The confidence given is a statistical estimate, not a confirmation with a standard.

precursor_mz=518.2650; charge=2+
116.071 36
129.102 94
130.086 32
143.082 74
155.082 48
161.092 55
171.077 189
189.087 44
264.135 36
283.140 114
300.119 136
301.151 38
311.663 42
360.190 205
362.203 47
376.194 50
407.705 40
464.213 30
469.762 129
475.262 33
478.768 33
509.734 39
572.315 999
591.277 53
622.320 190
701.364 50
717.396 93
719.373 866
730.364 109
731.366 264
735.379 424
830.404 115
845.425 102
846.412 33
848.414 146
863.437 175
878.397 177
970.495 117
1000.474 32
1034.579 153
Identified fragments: y3 +SNR = 376.194, y4 +V = 475.262, y5 +P = 572.315, y6 +Y = 735.379, y7 +Q = 863.437, b3 +ATQ = 301.151, b4 +Y = 464.213, y7-18 = 845.425, y7-17 = 846.412, b2-18 = 155.082, b3-18 = 283.140, internal-YPV = 360.190
Peptide call: ATQYPVSNR [99%]
Elemental formula: C44H70N14O15; Theoretical neutral mass: 1034.5145 Da; Error: +0.9 ppm; Explained intensity: 40%; From protein: Tubby-related protein 4 (TULP4, Q9NRJ4); Taxon: Homo sapiens
Probable second peptide in the scan: STEPPYSQK/2 at m/z 518.75, with b2 = 189.087, y3 = 362.203, y5 = 622.320, y6 = 719.373, y7 = 848.414

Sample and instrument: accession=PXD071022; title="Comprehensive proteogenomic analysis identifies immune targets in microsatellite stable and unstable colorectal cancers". Sample organism: Homo sapiens. Conditions of this sample: material: primary tumor tissue (colon); clinical group: colorectal adenocarcinoma; extract: HLA class I peptides (W6/32 immunoprecipitation). No protease was added before measurement. The mass spectrometer used for acquisition was Orbitrap Ascend.